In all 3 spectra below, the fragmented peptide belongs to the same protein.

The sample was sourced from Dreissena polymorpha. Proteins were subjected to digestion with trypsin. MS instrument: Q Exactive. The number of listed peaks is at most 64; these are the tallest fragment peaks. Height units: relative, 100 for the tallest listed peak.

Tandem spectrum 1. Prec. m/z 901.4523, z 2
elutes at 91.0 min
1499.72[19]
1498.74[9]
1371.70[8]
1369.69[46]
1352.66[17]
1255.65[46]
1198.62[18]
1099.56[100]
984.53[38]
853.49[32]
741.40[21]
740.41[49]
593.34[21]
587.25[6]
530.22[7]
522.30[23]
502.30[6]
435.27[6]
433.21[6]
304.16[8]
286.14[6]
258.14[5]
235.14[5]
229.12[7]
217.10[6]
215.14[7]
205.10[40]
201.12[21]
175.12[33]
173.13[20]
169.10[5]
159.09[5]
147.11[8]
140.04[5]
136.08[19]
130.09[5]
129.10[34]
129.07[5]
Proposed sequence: FGVENGVDMIFASFIR
How sure: 0.99
Peak annotations: 175.12 y1, 435.27 y3, 522.30 y4, 593.34 y5, 740.41 y6, 853.49 y7, 984.53 y8, 1099.56 y9, 1198.62 y10, 1255.65 y11, 1369.69 y12, 1498.74 y13, 205.10 b2, 304.16 b3, 433.21 b4, 1352.66 y12-17, 530.22 b5-17, 201.12 int VE-28, 229.12 int VE, 286.14 int GVE

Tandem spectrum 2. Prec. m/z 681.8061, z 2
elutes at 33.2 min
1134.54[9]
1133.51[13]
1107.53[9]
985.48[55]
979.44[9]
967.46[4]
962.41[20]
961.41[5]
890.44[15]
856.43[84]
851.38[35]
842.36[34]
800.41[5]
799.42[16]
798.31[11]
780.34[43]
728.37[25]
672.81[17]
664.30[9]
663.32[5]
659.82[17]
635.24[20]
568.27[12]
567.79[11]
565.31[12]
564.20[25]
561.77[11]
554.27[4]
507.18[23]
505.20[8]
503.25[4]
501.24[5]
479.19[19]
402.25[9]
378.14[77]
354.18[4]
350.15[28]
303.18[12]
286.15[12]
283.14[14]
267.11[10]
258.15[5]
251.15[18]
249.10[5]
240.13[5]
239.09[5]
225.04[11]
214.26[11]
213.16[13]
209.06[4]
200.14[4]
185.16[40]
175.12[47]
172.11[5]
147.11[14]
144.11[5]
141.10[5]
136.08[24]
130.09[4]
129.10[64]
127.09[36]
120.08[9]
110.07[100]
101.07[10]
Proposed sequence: [-17.0265]-QEHEGAYYVQR
How sure: 0.99
Peak annotations: 175.12 y1, 303.18 y2, 402.25 y3, 565.31 y4, 728.37 y5, 856.43 y7, 985.48 y8, 561.77 y9^2, 378.14 b3, 507.18 b4, 564.20 b5, 635.24 b6, 798.31 b7, 286.15 y2-17, 967.46 y8-18, 350.15 a3, 479.19 a4, 249.10 int EH-18, 267.11 int EH, 101.07 immonium Q, 110.07 immonium H, 136.08 immonium Y

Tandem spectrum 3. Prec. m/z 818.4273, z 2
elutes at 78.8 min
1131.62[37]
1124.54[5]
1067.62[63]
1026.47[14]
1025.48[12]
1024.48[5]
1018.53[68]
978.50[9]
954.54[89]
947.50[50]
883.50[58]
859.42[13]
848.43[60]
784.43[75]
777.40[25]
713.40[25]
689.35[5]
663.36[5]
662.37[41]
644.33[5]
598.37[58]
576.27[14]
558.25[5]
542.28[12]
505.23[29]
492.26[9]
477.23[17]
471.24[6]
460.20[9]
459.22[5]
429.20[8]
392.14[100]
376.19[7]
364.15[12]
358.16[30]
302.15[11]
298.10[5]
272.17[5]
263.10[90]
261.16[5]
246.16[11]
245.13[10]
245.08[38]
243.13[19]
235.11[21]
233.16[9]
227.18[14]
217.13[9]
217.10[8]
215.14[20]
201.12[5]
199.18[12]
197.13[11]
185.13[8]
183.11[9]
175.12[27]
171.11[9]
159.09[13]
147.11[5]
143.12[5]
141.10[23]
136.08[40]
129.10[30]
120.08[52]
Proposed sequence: FDEILAVADGIM[+15.9949]VAR
How sure: 0.99
Peak annotations: 175.12 y1, 246.16 y2, 492.26 y4, 662.37 y6, 777.40 y7, 848.43 y8, 947.50 y9, 1018.53 y10, 1131.62 y11, 263.10 b2, 392.14 b3, 505.23 b4, 689.35 b6, 598.37 y6-64, 713.40 y7-64, 784.43 y8-64, 883.50 y9-64, 954.54 y10-64, 1067.62 y11-64, 235.11 a2, 364.15 a3, 477.23 a4, 143.12 int AV-28, 171.11 int AV, 185.13 int LA, 199.18 int IL-28, 215.14 int EI-28, 227.18 int IL, 243.13 int EI, 245.08 int DE, 358.16 int DEI, 120.08 immonium F

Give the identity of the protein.
Pyruvate kinase (DPMN_181123, A0A9D4I507).

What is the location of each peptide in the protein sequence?
QEHEGAYYVQR (61-71), FGVENGVDMIFASFIR (283-298), FDEILAVADGIMVAR (332-346).

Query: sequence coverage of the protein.
Of the 630 residues in the protein, the peptides cover 42, or 7%.